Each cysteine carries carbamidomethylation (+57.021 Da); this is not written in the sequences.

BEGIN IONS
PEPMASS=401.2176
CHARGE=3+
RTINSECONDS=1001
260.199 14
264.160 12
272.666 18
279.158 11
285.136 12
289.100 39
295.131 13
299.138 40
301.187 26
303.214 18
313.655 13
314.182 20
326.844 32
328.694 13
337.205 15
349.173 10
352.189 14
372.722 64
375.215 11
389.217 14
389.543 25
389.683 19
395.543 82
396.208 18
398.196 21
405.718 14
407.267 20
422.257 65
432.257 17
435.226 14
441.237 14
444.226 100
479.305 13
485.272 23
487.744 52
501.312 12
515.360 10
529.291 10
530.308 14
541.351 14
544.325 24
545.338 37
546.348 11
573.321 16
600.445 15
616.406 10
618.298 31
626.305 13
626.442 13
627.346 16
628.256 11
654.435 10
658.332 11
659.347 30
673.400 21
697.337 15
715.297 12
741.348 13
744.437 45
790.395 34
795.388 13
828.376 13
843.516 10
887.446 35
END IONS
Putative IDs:
1. KVSPMDHFIK	0.99
Modifications: none
Calculated monoisotopic mass: 1200.6325 Da
Mass error: -1.3 ppm
Bonds covered: 7 of 9
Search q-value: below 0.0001
Organism: Myxococcus xanthus
Neutral mass: 1200.631 Da
Marked peaks: [(260.199, "y2"), (272.666, "y4++"), (389.683, "b7-NH3++"), (395.543, "precursor-NH3+++"), (398.196, "b7++"), (407.267, "y3"), (435.226, "y7-H2O++"), (444.226, "y7++"), (487.744, "y8++"), (544.325, "y4"), (628.256, "internal PMDHF"), (658.332, "b6"), (659.347, "y5"), (790.395, "y6"), (795.388, "b7"), (887.446, "y7")]

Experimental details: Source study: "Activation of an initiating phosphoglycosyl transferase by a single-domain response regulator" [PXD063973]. The sample was sourced from Myxococcus xanthus DK 1622. Sample details: strain: DK1622 background; material: cells. Enzymatic digestion was performed using trypsin. Fragmentation by HCD; spectra measured on Orbitrap Exploris 480.